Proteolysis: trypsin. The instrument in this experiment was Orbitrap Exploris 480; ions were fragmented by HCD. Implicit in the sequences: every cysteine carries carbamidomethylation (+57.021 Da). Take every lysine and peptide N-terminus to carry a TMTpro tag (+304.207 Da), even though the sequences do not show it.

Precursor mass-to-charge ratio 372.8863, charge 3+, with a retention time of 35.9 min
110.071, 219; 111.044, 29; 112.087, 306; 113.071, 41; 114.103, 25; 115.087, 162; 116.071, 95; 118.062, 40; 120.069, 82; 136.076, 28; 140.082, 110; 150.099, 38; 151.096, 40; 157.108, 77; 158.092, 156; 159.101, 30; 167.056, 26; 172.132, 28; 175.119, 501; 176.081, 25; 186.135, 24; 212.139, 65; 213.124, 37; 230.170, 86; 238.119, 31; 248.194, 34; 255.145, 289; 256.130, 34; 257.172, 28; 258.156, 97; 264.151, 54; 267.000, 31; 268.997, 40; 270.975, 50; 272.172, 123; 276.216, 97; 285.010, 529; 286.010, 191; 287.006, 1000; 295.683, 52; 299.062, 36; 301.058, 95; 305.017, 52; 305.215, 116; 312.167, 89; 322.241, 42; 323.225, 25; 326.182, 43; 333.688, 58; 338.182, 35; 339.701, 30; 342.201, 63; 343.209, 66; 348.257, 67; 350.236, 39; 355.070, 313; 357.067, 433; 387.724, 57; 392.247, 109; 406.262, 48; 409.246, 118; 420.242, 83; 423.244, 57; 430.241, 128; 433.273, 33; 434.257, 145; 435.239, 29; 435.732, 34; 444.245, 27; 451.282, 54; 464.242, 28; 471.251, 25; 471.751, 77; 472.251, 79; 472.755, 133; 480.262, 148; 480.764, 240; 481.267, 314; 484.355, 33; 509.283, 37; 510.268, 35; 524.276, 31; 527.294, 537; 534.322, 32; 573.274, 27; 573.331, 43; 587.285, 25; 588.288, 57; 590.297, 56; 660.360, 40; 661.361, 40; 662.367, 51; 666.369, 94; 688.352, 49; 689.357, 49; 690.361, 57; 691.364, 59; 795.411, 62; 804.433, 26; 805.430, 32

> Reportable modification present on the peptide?
Modifications to report: none.

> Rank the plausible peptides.
ERPSAPR
Confidence: very strong
Other candidates: -

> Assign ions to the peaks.
mz,ion
175.119,y1
272.172,y2
343.209,y3
430.241,y4
527.294,y5
264.151,y5^2
342.201,y6^2
434.257,b1
295.683,b2^2
387.724,b4^2
423.244,b5^2
157.108,y1-H2O
158.092,y1-NH3
255.145,y2-NH3
326.182,y3-NH3
509.283,y5-H2O
510.268,y5-NH3
666.369,y6-NH3
333.688,y6-NH3^2
573.331,b2-NH3
406.262,a1
238.119,int. PSA-H2O
256.130,int. PSA
112.087,R-NH3 immonium
305.215,whole tag

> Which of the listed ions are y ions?
y1, y2, y3, y4, y5 and y6.

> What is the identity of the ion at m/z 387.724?
You are looking at b4^2 at m/z 387.724, which corresponds to the first 4 residues (ERPS), charge 2+.

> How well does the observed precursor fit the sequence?
Compared with the calculated m/z (372.8863), the error amounts to -0.1 ppm.

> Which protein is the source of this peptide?
NF-kappa-B-activating protein (NKAP, Q8N5F7), residues 82 to 88.